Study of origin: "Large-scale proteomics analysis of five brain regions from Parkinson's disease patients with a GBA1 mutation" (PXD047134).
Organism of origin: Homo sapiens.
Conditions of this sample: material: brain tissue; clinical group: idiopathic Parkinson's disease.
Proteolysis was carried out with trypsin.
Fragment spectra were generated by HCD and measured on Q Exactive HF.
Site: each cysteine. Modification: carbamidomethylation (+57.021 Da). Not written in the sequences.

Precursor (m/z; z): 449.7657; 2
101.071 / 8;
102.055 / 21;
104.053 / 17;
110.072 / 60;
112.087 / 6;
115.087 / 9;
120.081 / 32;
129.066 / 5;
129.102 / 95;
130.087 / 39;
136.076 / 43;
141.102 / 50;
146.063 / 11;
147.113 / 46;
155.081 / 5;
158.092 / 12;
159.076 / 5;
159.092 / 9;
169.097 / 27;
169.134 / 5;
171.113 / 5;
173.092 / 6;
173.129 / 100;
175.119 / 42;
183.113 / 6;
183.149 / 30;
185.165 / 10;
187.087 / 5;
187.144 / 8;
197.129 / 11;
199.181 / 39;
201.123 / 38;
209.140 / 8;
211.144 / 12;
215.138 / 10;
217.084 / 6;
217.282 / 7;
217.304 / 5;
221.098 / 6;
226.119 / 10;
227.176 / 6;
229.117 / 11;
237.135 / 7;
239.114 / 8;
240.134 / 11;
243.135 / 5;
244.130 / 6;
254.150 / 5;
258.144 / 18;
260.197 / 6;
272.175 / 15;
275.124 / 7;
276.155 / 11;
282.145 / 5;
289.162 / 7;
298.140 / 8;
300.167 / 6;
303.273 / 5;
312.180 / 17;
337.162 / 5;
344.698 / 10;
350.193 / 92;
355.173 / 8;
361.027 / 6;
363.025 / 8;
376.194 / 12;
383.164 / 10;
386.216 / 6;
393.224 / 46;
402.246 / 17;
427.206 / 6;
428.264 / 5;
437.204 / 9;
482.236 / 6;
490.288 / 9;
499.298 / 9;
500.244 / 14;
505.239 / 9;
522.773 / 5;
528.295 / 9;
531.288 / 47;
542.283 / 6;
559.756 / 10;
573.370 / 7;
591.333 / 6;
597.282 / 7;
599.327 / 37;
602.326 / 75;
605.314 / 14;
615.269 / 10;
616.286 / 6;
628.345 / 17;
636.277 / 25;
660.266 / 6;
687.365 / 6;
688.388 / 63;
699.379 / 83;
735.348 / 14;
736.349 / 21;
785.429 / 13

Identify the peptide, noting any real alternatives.
LPPTTLEK (0.99)

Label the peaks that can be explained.
immonium E at 102.055, y1-H2O at 129.102, y1-NH3 at 130.087, y1 at 147.113, a2 at 183.149, b2 at 211.144, y4-NH3++ at 237.135, y2-H2O at 258.144, y2 at 276.155, y6++ at 344.698, y7++ at 393.224, y4 at 490.288, y5 at 591.333, y6 at 688.388

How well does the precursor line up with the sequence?
The expected m/z is 449.7658, making the error -0.3 ppm.

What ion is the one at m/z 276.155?
The identity of the m/z 276.155 peak is y2: the last 2 residues (EK), charge 1+.

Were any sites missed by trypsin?
Zero.